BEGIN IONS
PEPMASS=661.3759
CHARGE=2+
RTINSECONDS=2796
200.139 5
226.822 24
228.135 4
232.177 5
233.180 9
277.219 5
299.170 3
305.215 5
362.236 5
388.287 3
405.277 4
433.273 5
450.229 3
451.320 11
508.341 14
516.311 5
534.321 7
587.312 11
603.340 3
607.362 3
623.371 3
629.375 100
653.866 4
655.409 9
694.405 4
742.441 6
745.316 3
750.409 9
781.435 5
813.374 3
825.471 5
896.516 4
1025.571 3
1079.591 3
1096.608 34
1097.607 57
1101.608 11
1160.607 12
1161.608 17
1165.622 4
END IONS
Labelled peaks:
m/z 305.215: intact tag
m/z 362.236: b1
m/z 405.277: a2
m/z 433.273: b2
m/z 451.320: y1
m/z 508.341: y2
m/z 516.311: b3-CH4SO
m/z 603.340: b4-CH4SO
m/z 629.375: p-CH4SO++
m/z 655.409: y3
m/z 742.441: y4
m/z 750.409: b5-CH4SO
m/z 896.516: y6-CH4SO
Leading candidate: [TMTpro]-GAM[Oxidation]SFGK[TMTpro]
Assignment confidence: 0.90
Other contenders: -
Chemical formula: C46[13C]14H98N10[15N]4O16S | Matched intensity: 42% | Bonds covered: 6 of 6 | Observed mass: 1320.737 Da | Order taken from the database: none

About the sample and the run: Proteolytic enzyme: trypsin. Measurements were performed with Orbitrap Fusion Lumos as the instrument.